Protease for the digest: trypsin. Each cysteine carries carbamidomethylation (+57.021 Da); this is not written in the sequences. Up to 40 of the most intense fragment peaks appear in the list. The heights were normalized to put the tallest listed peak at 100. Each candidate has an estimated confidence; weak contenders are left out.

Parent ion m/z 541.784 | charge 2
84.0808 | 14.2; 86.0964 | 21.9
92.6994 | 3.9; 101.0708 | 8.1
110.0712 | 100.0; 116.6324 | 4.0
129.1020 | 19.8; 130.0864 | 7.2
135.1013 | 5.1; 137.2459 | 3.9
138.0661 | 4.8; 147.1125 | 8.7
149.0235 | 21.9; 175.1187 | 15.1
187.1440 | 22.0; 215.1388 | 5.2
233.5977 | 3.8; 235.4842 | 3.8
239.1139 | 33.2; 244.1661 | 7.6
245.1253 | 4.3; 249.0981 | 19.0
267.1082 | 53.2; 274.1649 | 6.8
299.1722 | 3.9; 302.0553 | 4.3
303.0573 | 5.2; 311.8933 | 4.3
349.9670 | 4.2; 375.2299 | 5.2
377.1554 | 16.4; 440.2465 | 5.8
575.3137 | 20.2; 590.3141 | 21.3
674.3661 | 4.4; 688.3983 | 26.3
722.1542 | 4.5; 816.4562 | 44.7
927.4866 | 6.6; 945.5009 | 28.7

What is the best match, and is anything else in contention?
HEQIAEISR (99%)

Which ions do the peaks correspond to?
110.0712: immonium H, 267.1082: b2, 816.4562: y7, 239.1139: a2, 945.5009: y8, 688.3983: y6, 86.0964: immonium L/I, 575.3137: y5, 249.0981: b2-H2O, 377.1554: b3-H2O, 175.1187: y1, 101.0708: immonium Q, 927.4866: y8-H2O, 245.1253: y2-NH3

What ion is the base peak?
It is immonium H at m/z 110.0712: the immonium ion of histidine.